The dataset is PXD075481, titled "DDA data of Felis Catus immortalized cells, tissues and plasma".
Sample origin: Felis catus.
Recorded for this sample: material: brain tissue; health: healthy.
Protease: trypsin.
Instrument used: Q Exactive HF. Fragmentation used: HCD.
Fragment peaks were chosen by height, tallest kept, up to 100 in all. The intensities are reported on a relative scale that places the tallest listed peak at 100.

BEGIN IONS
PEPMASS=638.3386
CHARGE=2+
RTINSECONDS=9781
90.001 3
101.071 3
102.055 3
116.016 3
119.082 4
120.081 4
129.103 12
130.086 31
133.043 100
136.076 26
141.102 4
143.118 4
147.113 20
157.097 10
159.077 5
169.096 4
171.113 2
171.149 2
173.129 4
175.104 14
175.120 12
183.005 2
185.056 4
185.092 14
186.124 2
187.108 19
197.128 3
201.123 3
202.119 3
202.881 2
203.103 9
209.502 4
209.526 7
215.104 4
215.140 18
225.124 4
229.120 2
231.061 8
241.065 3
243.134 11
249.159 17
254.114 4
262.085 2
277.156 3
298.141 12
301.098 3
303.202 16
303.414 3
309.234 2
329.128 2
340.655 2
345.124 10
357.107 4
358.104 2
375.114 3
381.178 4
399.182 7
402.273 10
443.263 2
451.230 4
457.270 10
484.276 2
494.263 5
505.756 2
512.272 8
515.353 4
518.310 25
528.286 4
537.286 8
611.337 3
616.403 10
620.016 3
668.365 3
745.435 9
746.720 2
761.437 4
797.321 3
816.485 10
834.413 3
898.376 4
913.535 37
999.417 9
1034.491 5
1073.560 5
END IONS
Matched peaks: 147.113: y1 | 303.202: y3 | 402.273: y4 | 515.353: y5 | 616.403: y6 | 745.435: y7 | 816.485: y8 | 913.535: y9 | 457.270: y9(2+) | 1073.560: y10 | 537.286: y10(2+) | 203.103: b2 | 129.103: y1-H2O | 130.086: y1-NH3 | 528.286: y10-H2O(2+) | 185.092: b2-H2O | 345.124: b3-H2O | 175.104: a2 | 298.141: internal-PAE | 329.128: internal-C(+57.02)PA | 512.272: internal-PAETL | 611.337: internal-PAETLV | 102.055: imm E | 133.043: imm C(cam)
Proposed peptide: TTC(+57.02)PAETLVGVK
Probability correct: 99%
Could also be: n/a
Mods: carbamidomethylation on C3
Explained intensity: 53%
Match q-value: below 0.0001
Source protein: A kinase-anchoring proteins AKAP-5 and AKAP-12 calmodulin (CaM)-binding domain-containing protein (AKAP12, A0ABI7Y1Y1)
Taxon: Felis catus
Order not fixed by the main ion series: G10-V11